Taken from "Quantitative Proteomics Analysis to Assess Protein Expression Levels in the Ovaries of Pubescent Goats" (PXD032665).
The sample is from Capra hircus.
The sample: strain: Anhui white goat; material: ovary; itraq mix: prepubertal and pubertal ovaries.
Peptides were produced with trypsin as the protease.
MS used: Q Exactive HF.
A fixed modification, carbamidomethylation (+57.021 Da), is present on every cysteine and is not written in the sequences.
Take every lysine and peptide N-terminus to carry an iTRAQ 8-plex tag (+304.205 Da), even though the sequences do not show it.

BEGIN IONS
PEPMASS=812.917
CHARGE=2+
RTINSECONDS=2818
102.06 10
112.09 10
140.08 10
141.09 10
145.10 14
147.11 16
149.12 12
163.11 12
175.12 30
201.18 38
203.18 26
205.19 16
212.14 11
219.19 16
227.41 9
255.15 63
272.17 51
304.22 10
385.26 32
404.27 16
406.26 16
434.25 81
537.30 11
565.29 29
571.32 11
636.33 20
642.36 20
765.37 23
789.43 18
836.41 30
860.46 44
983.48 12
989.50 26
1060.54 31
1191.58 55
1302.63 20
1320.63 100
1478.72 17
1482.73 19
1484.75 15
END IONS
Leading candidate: EMAEAFAGEIPR (very strong, 99%)
PTMs: only the fixed ones; Molecular formula: C64[13C]7H113N18[15N]O22S; Calculated mass: 1623.8233 Da; Backbone bonds with an ion: 10 of 11; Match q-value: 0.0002; Neutral mass: 1623.819 Da; Stretches of unproven order: G8-E9
Marked peaks:
102.06 → immonium E
112.09 → immonium R-NH3
175.12 → y1
255.15 → y2-NH3
272.17 → y2
385.26 → y3
406.26 → a1
434.25 → b1
537.30 → a2
565.29 → b2
571.32 → y5
636.33 → b3
642.36 → y6
765.37 → b4
789.43 → y7
836.41 → b5
860.46 → y8
983.48 → b6
989.50 → y9
1060.54 → y10
1191.58 → y11